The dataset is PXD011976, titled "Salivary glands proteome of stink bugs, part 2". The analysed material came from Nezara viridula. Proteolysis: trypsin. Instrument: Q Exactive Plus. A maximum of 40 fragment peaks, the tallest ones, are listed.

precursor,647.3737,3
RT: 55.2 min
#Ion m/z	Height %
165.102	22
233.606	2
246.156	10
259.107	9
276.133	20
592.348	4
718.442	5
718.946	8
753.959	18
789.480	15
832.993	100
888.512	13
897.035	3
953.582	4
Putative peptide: FQSAAVNLRPLLAALEAR
Posterior probability: 90%
Competing matches: none
Mods: none; Calculated monoisotopic mass: 1939.1003 Da; Bonds covered: 7 of 17; From protein: Conserved oligomeric Golgi complex subunit 3 (NEZAVI_LOCUS7977, A0A9P0HA93); Residues: 262-279; Species: Nezara viridula; Precursor neutral mass: 1939.099 Da; Stretches of unproven order: V6-R9, P10-E16, A17-R18
Fragment assignments:
m/z 246.156: y2
m/z 259.107: b2-NH3
m/z 276.133: b2
m/z 718.442: y13(2+)
m/z 753.959: y14(2+)
m/z 789.480: y15(2+)
m/z 832.993: y16(2+)
m/z 888.512: y17-NH3(2+)
m/z 897.035: y17(2+)
m/z 953.582: y9